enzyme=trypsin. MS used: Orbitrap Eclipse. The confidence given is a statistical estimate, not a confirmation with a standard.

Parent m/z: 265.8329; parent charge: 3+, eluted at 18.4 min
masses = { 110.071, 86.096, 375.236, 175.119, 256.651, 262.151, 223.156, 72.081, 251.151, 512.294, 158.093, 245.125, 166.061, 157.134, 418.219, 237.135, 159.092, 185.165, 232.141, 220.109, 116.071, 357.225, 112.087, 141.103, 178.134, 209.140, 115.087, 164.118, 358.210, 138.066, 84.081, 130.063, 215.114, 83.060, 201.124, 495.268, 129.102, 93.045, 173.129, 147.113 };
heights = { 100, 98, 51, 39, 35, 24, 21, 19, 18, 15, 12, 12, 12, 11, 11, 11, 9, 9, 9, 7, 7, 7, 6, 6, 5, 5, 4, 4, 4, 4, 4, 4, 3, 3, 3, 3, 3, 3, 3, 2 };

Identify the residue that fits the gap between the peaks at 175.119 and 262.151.
Delta = 87.032; match: serine (S) (residue mass 87.032).

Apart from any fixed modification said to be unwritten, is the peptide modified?
No, there is none to report.

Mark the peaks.
175.119 → y1 +R
262.151 → y2 +S
375.236 → y3 +L
512.294 → y4 +H
256.651 → y4++
158.093 → y1-NH3
245.125 → y2-NH3
357.225 → y3-H2O
358.210 → y3-NH3
495.268 → y4-NH3
157.134 → a2
173.129 → LS-CO internal
201.124 → LS internal
209.140 → VH-CO internal
223.156 → HL-CO internal
237.135 → VH internal
251.151 → HL internal
72.081 → Imm-V
86.096 → Imm-L/I
110.071 → Imm-H
112.087 → Imm-R-NH3

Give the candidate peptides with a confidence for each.
ALVHLSR
Posterior probability: 98%